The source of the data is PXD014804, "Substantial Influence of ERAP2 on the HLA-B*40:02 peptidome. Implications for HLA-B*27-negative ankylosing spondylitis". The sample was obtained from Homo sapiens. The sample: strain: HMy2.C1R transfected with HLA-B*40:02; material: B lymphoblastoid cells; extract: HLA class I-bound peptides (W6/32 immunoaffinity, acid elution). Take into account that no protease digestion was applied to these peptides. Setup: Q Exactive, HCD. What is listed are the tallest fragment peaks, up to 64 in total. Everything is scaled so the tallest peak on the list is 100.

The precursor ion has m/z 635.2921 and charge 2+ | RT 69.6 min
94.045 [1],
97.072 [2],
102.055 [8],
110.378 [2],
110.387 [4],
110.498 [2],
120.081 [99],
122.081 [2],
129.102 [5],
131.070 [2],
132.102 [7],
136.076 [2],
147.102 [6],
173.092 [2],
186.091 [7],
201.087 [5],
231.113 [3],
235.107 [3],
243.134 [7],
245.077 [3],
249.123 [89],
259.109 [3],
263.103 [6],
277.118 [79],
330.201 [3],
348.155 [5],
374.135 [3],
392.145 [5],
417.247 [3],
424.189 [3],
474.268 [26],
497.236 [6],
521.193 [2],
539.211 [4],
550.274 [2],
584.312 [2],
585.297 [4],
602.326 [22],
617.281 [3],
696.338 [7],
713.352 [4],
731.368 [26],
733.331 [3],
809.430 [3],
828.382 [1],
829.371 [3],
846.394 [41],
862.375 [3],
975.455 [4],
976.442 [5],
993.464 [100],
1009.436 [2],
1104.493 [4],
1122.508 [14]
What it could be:
1. FEFDEQGREL 99%
Molecular formula: C56H80N14O20
Theoretical neutral mass: 1268.5673 Da
Matched intensity: 88%
Cleavages seen: 9 of 9
Source protein: Elongator complex protein 1 (ELP1, O95163)
Residues: 1246-1255
Measured neutral mass: 1268.570 Da
Residues whose order the peaks leave open: none
Peak identities: [(102.055, "immonium E"), (120.081, "immonium F"), (132.102, "y1"), (235.107, "internal FD-28"), (243.134, "y2-18"), (245.077, "internal DE"), (249.123, "a2"), (259.109, "b2-18"), (263.103, "internal FD"), (277.118, "b2"), (374.135, "internal EFD-18"), (392.145, "internal EFD"), (417.247, "y3"), (424.189, "b3"), (474.268, "y4"), (497.236, "y8(2+)"), (539.211, "b4"), (584.312, "y5-18"), (585.297, "y5-17"), (602.326, "y5"), (713.352, "y6-18"), (731.368, "y6"), (828.382, "y7-18"), (829.371, "y7-17"), (846.394, "y7"), (975.455, "y8-18"), (976.442, "y8-17"), (993.464, "y8"), (1009.436, "b8"), (1104.493, "y9-18"), (1122.508, "y9")]